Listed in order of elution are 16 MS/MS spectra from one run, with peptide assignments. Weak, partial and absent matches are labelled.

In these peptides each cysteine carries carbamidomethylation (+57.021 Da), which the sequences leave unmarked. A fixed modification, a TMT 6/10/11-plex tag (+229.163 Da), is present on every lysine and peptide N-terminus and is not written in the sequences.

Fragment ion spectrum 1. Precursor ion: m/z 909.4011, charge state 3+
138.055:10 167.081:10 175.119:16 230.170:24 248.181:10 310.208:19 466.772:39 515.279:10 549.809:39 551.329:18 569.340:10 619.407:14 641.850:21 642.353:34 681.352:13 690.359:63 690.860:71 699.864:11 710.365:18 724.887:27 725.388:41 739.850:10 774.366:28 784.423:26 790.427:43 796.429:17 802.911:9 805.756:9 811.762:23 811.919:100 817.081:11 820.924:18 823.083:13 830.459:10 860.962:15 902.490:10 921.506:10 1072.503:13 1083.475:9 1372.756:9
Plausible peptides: none found

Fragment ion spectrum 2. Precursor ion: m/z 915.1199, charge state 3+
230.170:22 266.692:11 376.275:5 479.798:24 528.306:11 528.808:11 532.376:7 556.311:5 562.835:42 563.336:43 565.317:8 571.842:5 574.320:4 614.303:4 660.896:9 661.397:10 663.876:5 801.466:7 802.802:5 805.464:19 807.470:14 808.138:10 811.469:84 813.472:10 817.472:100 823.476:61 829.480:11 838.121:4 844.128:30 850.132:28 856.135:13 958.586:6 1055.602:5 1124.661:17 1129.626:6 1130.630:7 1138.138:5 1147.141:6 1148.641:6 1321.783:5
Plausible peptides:
- TS[Phospho]SKESS[Phospho]PVPS[Phospho]PTLDRK (confidence 0.15)
- TSS[Phospho]KESS[Phospho]PVPS[Phospho]PTLDRK (confidence 0.10)
- TSSKES[Phospho]S[Phospho]PVPS[Phospho]PTLDRK (confidence 0.10)
- T[Phospho]SSKESS[Phospho]PVPS[Phospho]PTLDRK (confidence 0.05)
What each peak is (top candidate):
376.275: y1
532.376: y2
266.692: y2(2+)
958.586: y6
479.798: y6(2+)
1124.661: y8-H3PO4
562.835: y8-H3PO4(2+)
660.896: y10-H3PO4(2+)
614.303: b7-H3PO4(2+)
230.170: tag ion
563.336: y8-H3PO4(2+) isotope
661.397: y10-H3PO4(2+) isotope

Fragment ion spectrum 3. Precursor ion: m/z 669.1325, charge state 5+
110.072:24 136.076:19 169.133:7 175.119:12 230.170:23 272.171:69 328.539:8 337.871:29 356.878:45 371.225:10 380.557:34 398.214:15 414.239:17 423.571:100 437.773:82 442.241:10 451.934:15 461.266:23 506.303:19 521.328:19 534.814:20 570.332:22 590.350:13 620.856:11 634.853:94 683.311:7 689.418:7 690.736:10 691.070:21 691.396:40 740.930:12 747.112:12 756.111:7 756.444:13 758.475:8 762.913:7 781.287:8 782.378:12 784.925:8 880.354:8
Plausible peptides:
- AKTDHGAEIVYKS[Phospho]PVVS[Phospho]GDTS[Phospho]PR (confidence 0.80)
- AKTDHGAEIVYKS[Phospho]PVVS[Phospho]GDT[Phospho]SPR (confidence 0.10)
- AKTDHGAEIVY[Phospho]KSPVVS[Phospho]GDTS[Phospho]PR (confidence 0.05)
Protein's organism: Mus musculus
What each peak is (top candidate):
175.119: y1
272.171: y2
437.773: b4(2+)
506.303: b5(2+)
337.871: b5(3+)
534.814: b6(2+)
356.878: b6(3+)
570.332: b7(2+)
380.557: b7(3+)
634.853: b8(2+)
423.571: b8(3+)
691.396: b9(2+)
461.266: b9(3+)
740.930: b10(2+)
442.241: y4-H3PO4
781.287: y7-H3PO4
880.354: y8-H3PO4
521.328: int YK
110.072: imm H
136.076: imm Y
230.170: tag ion

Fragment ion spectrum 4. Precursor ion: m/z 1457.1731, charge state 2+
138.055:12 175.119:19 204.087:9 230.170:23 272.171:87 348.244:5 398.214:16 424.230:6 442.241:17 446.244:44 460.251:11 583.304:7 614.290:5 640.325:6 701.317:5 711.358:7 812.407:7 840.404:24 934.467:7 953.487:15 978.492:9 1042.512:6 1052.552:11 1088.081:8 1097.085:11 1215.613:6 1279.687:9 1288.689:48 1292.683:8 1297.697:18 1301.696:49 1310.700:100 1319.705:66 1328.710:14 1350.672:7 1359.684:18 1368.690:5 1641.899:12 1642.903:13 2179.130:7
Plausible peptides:
- TDHGAEIVYKS[Phospho]PVVS[Phospho]GDTS[Phospho]PR (confidence 0.90)
- TDHGAEIVY[Phospho]KS[Phospho]PVVSGDTS[Phospho]PR (confidence 0.05)
PTMs: phosphorylation on S11, phosphorylation on S15 and phosphorylation on S19
Monoisotopic mass: 2912.3165 Da
Mass error: +5.2 ppm
Protein's organism: Mus musculus
What each peak is (top candidate):
175.119: y1
272.171: y2
446.244: b2
583.304: b3
640.325: b4
711.358: b5
840.404: b6
953.487: b7
1052.552: b8
1215.613: b9
442.241: y4-H3PO4
614.290: y6-H3PO4
1641.899: b11-H3PO4
812.407: a6
230.170: tag ion
1642.903: b11-H3PO4 isotope

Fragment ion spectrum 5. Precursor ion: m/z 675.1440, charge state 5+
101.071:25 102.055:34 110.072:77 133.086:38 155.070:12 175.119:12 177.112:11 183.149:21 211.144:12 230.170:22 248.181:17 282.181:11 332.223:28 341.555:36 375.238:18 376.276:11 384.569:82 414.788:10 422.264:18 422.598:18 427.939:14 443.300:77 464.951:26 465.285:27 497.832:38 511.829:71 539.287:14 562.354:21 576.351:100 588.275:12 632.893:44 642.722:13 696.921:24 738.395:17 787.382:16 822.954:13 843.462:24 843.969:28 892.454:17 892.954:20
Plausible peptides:
- KVAAGHELQPLAIVDQRPS[Phospho]S[Phospho]RASS[Phospho]R (confidence 0.15)
- KVAAGHELQPLAIVDQRPSS[Phospho]RAS[Phospho]S[Phospho]R (confidence 0.15)
- KVAAGHELQPLAIVDQRPS[Phospho]SRAS[Phospho]S[Phospho]R (confidence 0.10)
- KVAAGHELQPLAIVDQRPS[Phospho]S[Phospho]RAS[Phospho]SR (confidence 0.10)
What each peak is (top candidate):
175.119: y1
414.788: b4(2+)
443.300: b5(2+)
511.829: b6(2+)
341.555: b6(3+)
576.351: b7(2+)
384.569: b7(3+)
632.893: b8(2+)
422.264: b8(3+)
696.921: b9(2+)
464.951: b9(3+)
183.149: int PL-CO
211.144: int PL
282.181: int PLA
101.071: imm Q
102.055: imm E
110.072: imm H
230.170: tag ion
422.598: b8(3+) isotope
465.285: b9(3+) isotope

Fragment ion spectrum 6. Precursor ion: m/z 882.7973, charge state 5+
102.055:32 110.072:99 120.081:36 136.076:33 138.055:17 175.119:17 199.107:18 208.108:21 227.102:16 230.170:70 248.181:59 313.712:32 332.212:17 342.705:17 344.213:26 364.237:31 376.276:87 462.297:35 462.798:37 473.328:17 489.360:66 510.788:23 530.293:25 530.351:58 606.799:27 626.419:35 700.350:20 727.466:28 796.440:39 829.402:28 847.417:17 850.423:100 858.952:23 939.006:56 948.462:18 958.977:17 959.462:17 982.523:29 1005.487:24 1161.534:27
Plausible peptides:
- NWPSDEM[Oxidation]PDFPKSDDS[Phospho]KS[Phospho]S[Phospho]S[Phospho]PEPVTHLK (confidence 0.15)
- NWPSDEM[Oxidation]PDFPKS[Phospho]DDS[Phospho]KSS[Phospho]S[Phospho]PEPVTHLK (confidence 0.15)
- NWPSDEM[Oxidation]PDFPKS[Phospho]DDSKS[Phospho]S[Phospho]S[Phospho]PEPVTHLK (confidence 0.15)
- NWPSDEM[Oxidation]PDFPKS[Phospho]DDS[Phospho]KS[Phospho]SS[Phospho]PEPVTHLK (confidence 0.10)
What each peak is (top candidate):
376.276: y1
489.360: y2
626.419: y3
313.712: y3(2+)
727.466: y4
364.237: y4(2+)
462.297: y6(2+)
344.213: b1
530.293: b2
829.402: b5
102.055: imm E
110.072: imm H
120.081: imm F
230.170: tag ion
462.798: y6(2+) isotope

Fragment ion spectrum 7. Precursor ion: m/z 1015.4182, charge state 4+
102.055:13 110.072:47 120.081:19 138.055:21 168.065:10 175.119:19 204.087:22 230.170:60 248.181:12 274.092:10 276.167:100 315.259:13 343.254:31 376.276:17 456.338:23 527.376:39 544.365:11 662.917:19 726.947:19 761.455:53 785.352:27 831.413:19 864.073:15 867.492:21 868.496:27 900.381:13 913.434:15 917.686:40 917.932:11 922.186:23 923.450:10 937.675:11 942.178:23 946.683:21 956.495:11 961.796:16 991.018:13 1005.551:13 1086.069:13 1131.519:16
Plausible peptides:
- LLAPEDVKQS[Phospho]PDEFCHS[Phospho]DFEDAS[Phospho]QGS[Phospho]DTR (confidence 0.85)
PTMs: phosphorylation on S10, phosphorylation on S17, phosphorylation on S23 and phosphorylation on S26
Monoisotopic mass: 4057.6174 Da
Mass error: +6.5 ppm
Protein's organism: Mus musculus
What each peak is:
175.119: y1
276.167: y2
343.254: b1
456.338: b2
527.376: b3
868.496: b6
662.917: b8(2+)
726.947: b9(2+)
761.455: b10-H3PO4(2+)
867.492: b12-H3PO4(2+)
1005.551: b14-H3PO4(2+)
315.259: a1
102.055: imm E
110.072: imm H
120.081: imm F
230.170: tag ion

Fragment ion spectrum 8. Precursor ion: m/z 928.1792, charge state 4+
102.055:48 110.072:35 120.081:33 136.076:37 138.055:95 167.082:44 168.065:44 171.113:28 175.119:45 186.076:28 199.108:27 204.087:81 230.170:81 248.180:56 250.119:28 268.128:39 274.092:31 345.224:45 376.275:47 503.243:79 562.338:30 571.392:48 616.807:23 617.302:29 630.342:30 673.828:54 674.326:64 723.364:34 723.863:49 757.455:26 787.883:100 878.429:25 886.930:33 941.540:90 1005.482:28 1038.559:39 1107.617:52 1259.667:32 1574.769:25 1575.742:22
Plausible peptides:
- RDTSSNDINGGVEPTPSTVS[Phospho]T[Phospho]PS[Phospho]PSADLLGLR (confidence 0.30)
- RDTSSNDINGGVEPTPS[Phospho]TVST[Phospho]PS[Phospho]PSADLLGLR (confidence 0.15)
- RDTSSNDINGGVEPTPST[Phospho]VST[Phospho]PS[Phospho]PSADLLGLR (confidence 0.15)
- RDTSSNDINGGVEPTPS[Phospho]TVS[Phospho]TPS[Phospho]PSADLLGLR (confidence 0.05)
What each peak is (top candidate):
175.119: y1
345.224: y3
571.392: y5
757.455: y7
941.540: y9
1005.482: b7
503.243: b7(2+)
616.807: b9(2+)
673.828: b11(2+)
723.364: b12(2+)
1574.769: b13
787.883: b13(2+)
886.930: b15(2+)
1107.617: y11-H3PO4
102.055: imm E
230.170: tag ion
617.302: b9(2+) isotope
674.326: b11(2+) isotope
723.863: b12(2+) isotope

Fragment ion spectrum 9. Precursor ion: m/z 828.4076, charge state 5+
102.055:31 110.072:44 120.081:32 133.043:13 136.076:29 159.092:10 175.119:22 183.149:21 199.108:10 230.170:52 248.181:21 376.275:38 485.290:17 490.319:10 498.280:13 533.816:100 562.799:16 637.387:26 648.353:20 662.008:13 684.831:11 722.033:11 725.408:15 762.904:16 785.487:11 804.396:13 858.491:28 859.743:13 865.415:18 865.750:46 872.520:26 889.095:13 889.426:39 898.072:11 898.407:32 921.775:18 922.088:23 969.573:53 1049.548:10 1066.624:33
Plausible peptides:
- SPSFPIHEEDEEKLS[Phospho]EDS[Phospho]DAPLPPSGVELVLR isolated at M+1 (confidence 0.90)
PTMs: phosphorylation on S15 and phosphorylation on S18
Monoisotopic mass: 4135.9686 Da
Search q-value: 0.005
Protein's organism: Mus musculus
What each peak is:
175.119: y1
785.487: y7
872.520: y8
969.573: y9
485.290: y9(2+)
1066.624: y10
533.816: y10(2+)
648.353: b4
858.491: b6
498.280: b7(2+)
562.799: b8(2+)
684.831: b10(2+)
662.008: b13(3+)
102.055: imm E
110.072: imm H
120.081: imm F
230.170: tag ion

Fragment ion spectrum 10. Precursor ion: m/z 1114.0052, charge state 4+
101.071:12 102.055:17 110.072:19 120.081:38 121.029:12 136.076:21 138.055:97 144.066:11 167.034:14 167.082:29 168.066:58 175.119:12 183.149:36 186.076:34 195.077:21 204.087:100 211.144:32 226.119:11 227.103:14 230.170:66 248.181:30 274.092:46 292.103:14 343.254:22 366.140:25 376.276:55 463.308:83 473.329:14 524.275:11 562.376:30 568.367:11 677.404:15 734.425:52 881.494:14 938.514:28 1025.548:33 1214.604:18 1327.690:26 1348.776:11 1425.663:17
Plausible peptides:
- LPQS[Phospho]GSQSSMIPS[Phospho]PPEDDEEEDNDEPLLSGFGDVSK isolated at M+2 (confidence 0.35)
- LPQSGS[Phospho]QSSMIPS[Phospho]PPEDDEEEDNDEPLLSGFGDVSK isolated at M+2 (confidence 0.20)
- LPQSGSQSS[Phospho]MIPS[Phospho]PPEDDEEEDNDEPLLSGFGDVSK isolated at M+2 (confidence 0.20)
- LPQSGSQS[Phospho]SMIPS[Phospho]PPEDDEEEDNDEPLLSGFGDVSK isolated at M+2 (confidence 0.15)
Protein's organism: Mus musculus
What each peak is (top candidate):
376.276: y1
463.308: y2
562.376: y3
677.404: y4
734.425: y5
881.494: y6
938.514: y7
1025.548: y8
1348.776: y11
343.254: b1
568.367: b3
1425.663: b11
1214.604: b10-H3PO4
1327.690: b11-H3PO4
101.071: imm Q
102.055: imm E
120.081: imm F
230.170: tag ion

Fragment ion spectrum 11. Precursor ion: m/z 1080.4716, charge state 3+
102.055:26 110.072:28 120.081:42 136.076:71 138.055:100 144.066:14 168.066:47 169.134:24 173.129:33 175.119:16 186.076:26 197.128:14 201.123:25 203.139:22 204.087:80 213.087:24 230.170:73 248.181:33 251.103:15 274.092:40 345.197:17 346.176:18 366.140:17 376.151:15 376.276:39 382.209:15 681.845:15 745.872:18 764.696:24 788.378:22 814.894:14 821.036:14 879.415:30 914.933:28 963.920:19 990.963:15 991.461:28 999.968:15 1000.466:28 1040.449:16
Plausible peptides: none found

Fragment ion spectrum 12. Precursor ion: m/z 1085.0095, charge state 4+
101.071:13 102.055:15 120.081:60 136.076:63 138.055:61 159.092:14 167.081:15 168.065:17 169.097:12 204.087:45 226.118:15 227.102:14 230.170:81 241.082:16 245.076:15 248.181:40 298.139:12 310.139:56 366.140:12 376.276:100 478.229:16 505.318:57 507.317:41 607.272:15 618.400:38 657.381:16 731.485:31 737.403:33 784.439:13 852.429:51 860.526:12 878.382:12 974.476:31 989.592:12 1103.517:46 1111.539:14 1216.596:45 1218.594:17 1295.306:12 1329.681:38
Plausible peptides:
- QGLEAMDEILSS[Phospho]PEPPDPAEVGDLFYDCVDTEMK isolated at M+1 (confidence 0.45)
- QGLEAMDEILSSPEPPDPAEVGDLFY[Phospho]DCVDTEMK isolated at M+1 (confidence 0.35)
- QGLEAMDEILS[Phospho]SPEPPDPAEVGDLFYDCVDTEMK isolated at M+1 (confidence 0.05)
Protein's organism: Mus musculus
What each peak is (top candidate):
376.276: y1
507.317: y2
737.403: y4
852.429: y5
1111.539: y7
657.381: b4
974.476: b7
1103.517: b8
1216.596: b9
1329.681: b10
169.097: int PA
227.102: int PE
245.076: int DE
298.139: int PAE
310.139: int PPD
478.229: int PPDPA
607.272: int PPDPAE
101.071: imm Q
102.055: imm E
120.081: imm F
136.076: imm Y
230.170: tag ion

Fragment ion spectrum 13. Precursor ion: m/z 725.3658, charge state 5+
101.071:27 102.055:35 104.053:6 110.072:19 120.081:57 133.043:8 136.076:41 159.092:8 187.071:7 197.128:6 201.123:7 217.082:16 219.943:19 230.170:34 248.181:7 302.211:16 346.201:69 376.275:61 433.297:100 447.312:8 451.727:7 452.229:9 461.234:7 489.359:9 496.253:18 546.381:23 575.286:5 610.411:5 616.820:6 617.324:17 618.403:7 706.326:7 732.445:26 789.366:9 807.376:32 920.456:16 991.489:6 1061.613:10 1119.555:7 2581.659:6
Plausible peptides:
- SEEMTLAQLFLQSEAAYCCVSELGELGK isolated at M+1 (confidence 0.85)
- SEEMTLAQLFLQ[Deamidated]SEAAYCCVSELGELGK (confidence 0.05)
PTMs: only the fixed ones
Monoisotopic mass: 3620.7818 Da
Protein's organism: Mus musculus
What each peak is (top candidate):
376.275: y1
433.297: y2
546.381: y3
732.445: y5
1061.613: y8
575.286: b3
706.326: b4
807.376: b5
920.456: b6
991.489: b7
1119.555: b8
789.366: b5-H2O
187.071: int GE
217.082: int SE
101.071: imm Q
102.055: imm E
104.053: imm M
120.081: imm F
133.043: imm C(cam)
136.076: imm Y
230.170: tag ion

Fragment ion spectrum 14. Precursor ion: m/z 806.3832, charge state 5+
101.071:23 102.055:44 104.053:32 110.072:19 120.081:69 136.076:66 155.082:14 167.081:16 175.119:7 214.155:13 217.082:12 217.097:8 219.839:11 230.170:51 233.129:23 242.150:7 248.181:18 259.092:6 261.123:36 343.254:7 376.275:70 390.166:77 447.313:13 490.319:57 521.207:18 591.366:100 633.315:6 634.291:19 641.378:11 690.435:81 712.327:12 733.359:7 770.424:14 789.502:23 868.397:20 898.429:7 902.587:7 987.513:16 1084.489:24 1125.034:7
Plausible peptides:
- LQS[Phospho]TEFS[Phospho]PSGSEAGS[Phospho]PGLQIYPYEMLVVTNK (confidence 0.35)
- LQST[Phospho]EFS[Phospho]PSGSEAGS[Phospho]PGLQIYPYEMLVVTNK (confidence 0.10)
- LQS[Phospho]TEFS[Phospho]PS[Phospho]GSEAGSPGLQIYPYEMLVVTNK (confidence 0.10)
- LQS[Phospho]TEFS[Phospho]PSGS[Phospho]EAGSPGLQIYPYEMLVVTNK (confidence 0.10)
What each peak is (top candidate):
376.275: y1
490.319: y2
591.366: y3
690.435: y4
789.502: y5
902.587: y6
343.254: b1
868.397: b5
641.378: b4-H3PO4
770.424: b5-H3PO4
1084.489: b7-H3PO4
155.082: int PG
214.155: int LQ-CO
217.082: int SE
233.129: int YP-CO
242.150: int LQ
261.123: int YP
390.166: int PYE
521.207: int PYEM
634.291: int PYEML
733.359: int PYEMLV
101.071: imm Q
102.055: imm E
104.053: imm M
120.081: imm F
136.076: imm Y
230.170: tag ion

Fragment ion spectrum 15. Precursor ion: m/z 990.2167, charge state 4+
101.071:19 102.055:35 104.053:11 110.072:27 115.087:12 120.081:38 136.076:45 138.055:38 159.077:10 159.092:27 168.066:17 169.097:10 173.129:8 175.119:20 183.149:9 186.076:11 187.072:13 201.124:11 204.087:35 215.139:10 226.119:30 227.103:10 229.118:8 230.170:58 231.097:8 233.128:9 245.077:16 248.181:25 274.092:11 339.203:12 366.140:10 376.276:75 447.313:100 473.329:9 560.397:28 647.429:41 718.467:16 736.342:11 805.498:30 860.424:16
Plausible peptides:
- HLS[Phospho]NVSS[Phospho]TGSIDM[Oxidation]VDS[Phospho]PQLATLADEVSASLAK (confidence 0.10)
- HLS[Phospho]NVSSTGS[Phospho]IDM[Oxidation]VDS[Phospho]PQLATLADEVSASLAK (confidence 0.10)
- HLS[Phospho]NVS[Phospho]STGSIDM[Oxidation]VDS[Phospho]PQLATLADEVSASLAK (confidence 0.10)
- HLS[Phospho]NVSSTGSIDM[Oxidation]VDS[Phospho]PQLAT[Phospho]LADEVSASLAK (confidence 0.05)
What each peak is (top candidate):
376.276: y1
447.313: y2
560.397: y3
647.429: y4
718.467: y5
805.498: y6
860.424: b5
339.203: int PQL
101.071: imm Q
102.055: imm E
104.053: imm M
110.072: imm H
230.170: tag ion

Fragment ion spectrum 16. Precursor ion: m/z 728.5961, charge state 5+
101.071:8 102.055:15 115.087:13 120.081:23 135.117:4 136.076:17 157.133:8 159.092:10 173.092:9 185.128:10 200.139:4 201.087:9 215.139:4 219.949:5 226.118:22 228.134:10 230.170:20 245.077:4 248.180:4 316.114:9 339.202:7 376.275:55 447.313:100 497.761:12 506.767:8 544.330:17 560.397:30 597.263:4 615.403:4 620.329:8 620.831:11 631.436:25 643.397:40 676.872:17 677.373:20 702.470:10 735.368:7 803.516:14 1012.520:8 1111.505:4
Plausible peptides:
- LSNVSS[Phospho]SGSINLLESPQLATLAEDVTAALAK isolated at M+1 (confidence 0.20)
- LSNVS[Phospho]SSGSINLLESPQLATLAEDVTAALAK isolated at M+1 (confidence 0.15)
- LSNVSSS[Phospho]GSINLLESPQLATLAEDVTAALAK isolated at M+1 (confidence 0.15)
- LSNVSSSGSINLLES[Phospho]PQLATLAEDVTAALAK isolated at M+1 (confidence 0.15)
What each peak is (top candidate):
376.275: y1
447.313: y2
560.397: y3
631.436: y4
702.470: y5
803.516: y6
544.330: b3
643.397: b4
615.403: a4
157.133: int LA-CO
173.092: int AT
185.128: int LA
200.139: int IN-CO
201.087: int AE
215.139: int TL
226.118: int PQ
228.134: int IN
245.077: int ED
316.114: int AED
339.202: int PQL
101.071: imm Q
102.055: imm E
230.170: tag ion

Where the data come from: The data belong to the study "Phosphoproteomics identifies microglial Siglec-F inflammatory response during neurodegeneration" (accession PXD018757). Sample species: Mus musculus. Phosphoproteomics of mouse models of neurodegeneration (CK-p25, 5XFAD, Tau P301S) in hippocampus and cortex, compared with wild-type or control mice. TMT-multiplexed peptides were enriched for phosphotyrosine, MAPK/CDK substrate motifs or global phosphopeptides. Peptides were generated by digestion with trypsin. Peptide fragmentation: HCD.